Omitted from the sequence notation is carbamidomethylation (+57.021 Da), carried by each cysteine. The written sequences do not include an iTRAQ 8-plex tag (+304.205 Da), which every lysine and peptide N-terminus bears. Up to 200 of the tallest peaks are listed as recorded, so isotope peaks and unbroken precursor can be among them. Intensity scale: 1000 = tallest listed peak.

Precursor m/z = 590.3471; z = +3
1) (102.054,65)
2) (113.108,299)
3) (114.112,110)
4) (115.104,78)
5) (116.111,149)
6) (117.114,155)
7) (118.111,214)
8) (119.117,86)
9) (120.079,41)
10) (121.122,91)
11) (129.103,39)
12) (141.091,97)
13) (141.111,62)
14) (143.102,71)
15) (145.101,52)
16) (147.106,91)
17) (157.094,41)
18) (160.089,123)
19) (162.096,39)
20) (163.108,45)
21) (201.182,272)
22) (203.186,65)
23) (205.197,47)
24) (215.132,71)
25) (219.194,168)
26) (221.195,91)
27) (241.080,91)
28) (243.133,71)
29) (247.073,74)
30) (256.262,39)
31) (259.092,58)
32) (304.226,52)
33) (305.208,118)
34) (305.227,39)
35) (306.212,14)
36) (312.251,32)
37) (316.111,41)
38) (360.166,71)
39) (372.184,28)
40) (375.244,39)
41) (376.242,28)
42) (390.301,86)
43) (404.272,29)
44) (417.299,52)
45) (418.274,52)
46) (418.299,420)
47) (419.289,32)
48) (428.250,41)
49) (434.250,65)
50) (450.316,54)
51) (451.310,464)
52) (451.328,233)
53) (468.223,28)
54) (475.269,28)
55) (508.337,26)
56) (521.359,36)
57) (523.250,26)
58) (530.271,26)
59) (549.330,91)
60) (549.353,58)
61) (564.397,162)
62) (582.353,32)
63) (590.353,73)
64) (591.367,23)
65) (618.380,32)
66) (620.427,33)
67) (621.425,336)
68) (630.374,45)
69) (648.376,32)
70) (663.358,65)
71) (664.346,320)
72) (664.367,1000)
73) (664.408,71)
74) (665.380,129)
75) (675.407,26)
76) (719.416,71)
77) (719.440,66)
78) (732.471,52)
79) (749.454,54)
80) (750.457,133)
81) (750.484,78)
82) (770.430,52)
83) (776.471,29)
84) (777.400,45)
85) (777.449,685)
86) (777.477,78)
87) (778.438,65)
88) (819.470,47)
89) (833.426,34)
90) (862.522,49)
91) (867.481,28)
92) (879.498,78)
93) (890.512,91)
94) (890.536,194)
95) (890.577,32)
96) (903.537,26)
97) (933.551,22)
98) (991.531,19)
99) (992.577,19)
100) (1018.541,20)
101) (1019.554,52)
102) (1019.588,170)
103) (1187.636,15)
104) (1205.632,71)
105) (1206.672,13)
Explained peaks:
451.310 → y1
564.397 → y2
621.425 → y3
750.457 → y4
879.498 → y5
992.577 → y6
418.299 → b1
549.330 → b2
664.367 → b3
777.449 → b4
890.536 → b5
1019.588 → b6
1205.632 → b8
1187.636 → b8-H2O
390.301 → a1
749.454 → a4
241.080 → int EE-H2O
243.133 → int LE
247.073 → int MD
259.092 → int EE
316.111 → int EEG
102.054 → imm E
305.208 → tag ion
113.108 → reporter ion
114.112 → reporter ion
115.104 → reporter ion
116.111 → reporter ion
117.114 → reporter ion
118.111 → reporter ion
119.117 → reporter ion
121.122 → reporter ion
306.212 → tag ion isotope
Candidate: LMDLLEEGLK
Confidence: 99%
Mods: only the fixed ones | Formula: C65[13C]14H137N17[15N]2O23S | Monoisotopic mass: 1768.0266 Da | Bonds covered: 9 of 9 | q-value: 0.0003 | From protein: Arginine--tRNA ligase, cytoplasmic (Rars1, Q9D0I9) | Position in protein: 462-471

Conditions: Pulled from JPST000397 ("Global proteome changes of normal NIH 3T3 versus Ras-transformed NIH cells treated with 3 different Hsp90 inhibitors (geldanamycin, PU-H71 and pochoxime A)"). Organism of origin: Mus musculus. Cell pellets after 24 h inhibitor or DMSO treatment; tryptic digestion, iTRAQ 8-plex labelling, peptide fractionation, LC-MS/MS on TripleTOF 5600, quantification with ProteinPilot. The sample: material: cultured fibroblast cells; time: 24 h treatment; medium: DMEM with 10% fetal bovine serum; mixed in run: normal NIH-3T3 and Ras-transformed NIH-3T3 cells treated with vehicle (DMSO), geldanamycin, PU-H71 or pochoxime A. Digested with trypsin. MS instrument: TripleTOF 5600.